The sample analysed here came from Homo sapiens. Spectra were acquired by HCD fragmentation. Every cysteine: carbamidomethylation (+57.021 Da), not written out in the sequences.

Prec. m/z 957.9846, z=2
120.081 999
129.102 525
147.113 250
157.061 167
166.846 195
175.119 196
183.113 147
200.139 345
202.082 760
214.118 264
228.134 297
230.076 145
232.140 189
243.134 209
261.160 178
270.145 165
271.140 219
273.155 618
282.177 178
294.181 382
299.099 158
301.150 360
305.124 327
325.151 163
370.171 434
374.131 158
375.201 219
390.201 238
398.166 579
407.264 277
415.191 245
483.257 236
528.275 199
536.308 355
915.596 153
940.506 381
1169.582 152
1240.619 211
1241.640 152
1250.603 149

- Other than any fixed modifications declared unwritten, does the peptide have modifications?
  Modifications to report: none.

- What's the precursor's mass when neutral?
  Result 1913.955 Da; calc: (m/z − 1.00728) × 2.

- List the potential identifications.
  #1 SGGVNLFANDGSFLELFK, confident, 99%

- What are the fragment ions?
  120.08 -> immonium F, 129.10 -> y1-H2O, 147.11 -> y1, 200.14 -> internal NL-CO, 202.08 -> b3, 214.12 -> internal VN, 228.13 -> internal NL, 230.08 -> internal ND, 243.13 -> internal LE, 261.16 -> internal LF, 271.14 -> internal GVN, 273.16 -> a4, 294.18 -> y2, 301.15 -> b4, 374.13 -> internal NDGS, 375.20 -> internal NLF, 390.20 -> internal FLE, 398.17 -> b5-NH3, 407.26 -> y3, 415.19 -> b5, 528.28 -> b6, 536.31 -> y4, 940.51 -> y8, 1169.58 -> y10, 1240.62 -> y11

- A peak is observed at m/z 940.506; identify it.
  You are looking at y8 at m/z 940.506, which corresponds to the last 8 residues (GSFLELFK), charge 1+.

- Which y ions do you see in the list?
  y1, y2, y3, y4, y8, y10 and y11.